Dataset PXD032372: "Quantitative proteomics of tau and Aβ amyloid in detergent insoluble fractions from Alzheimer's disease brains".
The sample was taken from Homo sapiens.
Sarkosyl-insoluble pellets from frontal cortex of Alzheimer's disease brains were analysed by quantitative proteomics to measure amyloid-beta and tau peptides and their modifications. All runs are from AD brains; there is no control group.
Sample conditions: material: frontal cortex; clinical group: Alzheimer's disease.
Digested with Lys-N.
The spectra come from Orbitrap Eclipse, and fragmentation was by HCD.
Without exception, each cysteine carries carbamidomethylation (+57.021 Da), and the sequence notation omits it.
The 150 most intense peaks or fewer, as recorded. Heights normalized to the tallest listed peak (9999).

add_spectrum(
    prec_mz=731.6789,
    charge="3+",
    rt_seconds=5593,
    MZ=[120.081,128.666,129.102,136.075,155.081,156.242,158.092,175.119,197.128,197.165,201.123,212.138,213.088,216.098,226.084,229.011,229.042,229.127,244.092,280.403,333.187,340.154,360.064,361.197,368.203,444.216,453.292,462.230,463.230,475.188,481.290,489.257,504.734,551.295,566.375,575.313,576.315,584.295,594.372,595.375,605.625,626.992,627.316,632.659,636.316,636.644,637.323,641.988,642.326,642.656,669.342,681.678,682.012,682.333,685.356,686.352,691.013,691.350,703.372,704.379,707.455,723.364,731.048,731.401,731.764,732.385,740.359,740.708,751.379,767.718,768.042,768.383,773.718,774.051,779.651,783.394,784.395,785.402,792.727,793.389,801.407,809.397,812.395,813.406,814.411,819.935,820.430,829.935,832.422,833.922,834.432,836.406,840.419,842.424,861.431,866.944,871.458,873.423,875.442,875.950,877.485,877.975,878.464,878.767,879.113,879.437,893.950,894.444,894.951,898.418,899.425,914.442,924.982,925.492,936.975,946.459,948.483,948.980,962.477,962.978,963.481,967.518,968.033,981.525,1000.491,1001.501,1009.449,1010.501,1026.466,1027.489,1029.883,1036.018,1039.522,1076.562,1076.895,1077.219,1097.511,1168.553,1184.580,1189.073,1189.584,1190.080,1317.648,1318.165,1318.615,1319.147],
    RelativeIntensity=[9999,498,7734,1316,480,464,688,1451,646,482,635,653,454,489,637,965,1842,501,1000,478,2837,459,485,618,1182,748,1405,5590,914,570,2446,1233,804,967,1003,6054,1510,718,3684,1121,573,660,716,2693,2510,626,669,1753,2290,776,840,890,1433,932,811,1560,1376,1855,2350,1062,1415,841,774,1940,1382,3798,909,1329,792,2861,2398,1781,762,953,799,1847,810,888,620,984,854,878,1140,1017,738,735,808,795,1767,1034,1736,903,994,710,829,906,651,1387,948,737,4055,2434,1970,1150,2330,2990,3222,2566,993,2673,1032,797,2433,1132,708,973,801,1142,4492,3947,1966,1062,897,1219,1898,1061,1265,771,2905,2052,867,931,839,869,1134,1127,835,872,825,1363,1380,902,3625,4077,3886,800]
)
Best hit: KFFQPTEM(ox)AAQDFFQRW
Chance of being right: 98%
Alternative assignments: none
PTMs: oxidation on M8; Molecular formula: C103H141N25O27S; Precursor mass error: -0.0 ppm; Intensity explained: 14%; Cleavages seen: 9 of 16; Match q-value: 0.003; Protein's organism: Homo sapiens; Precursor neutral mass: 2192.015 Da; Order not fixed by the main ion series: K1-Q4, P5-M8, R16-W17
Peak annotations:
- 120.08: imm. F
- 361.20: y2
- 489.26: y3
- 504.73: b8-NH3²⁺
- 551.30: b4
- 636.32: y4
- 637.32: y4 iso1
- 783.39: y5
- 784.40: y5 iso1
- 861.43: b7-NH3
- 898.42: y6
- 899.43: y6 iso1
- 1009.45: y7-NH3
- 1026.47: y7
- 1097.51: y8
- 1168.55: y9
Probably co-isolated: KEPRWDQSTFIGRANHFFTVTDPRNILLTNEQLESAR, 6+, precursor 732.05. Ions: y1 175.12, y3 333.19, y4 462.23, y5 575.31, y6 703.37, y8 946.46, b8 1027.49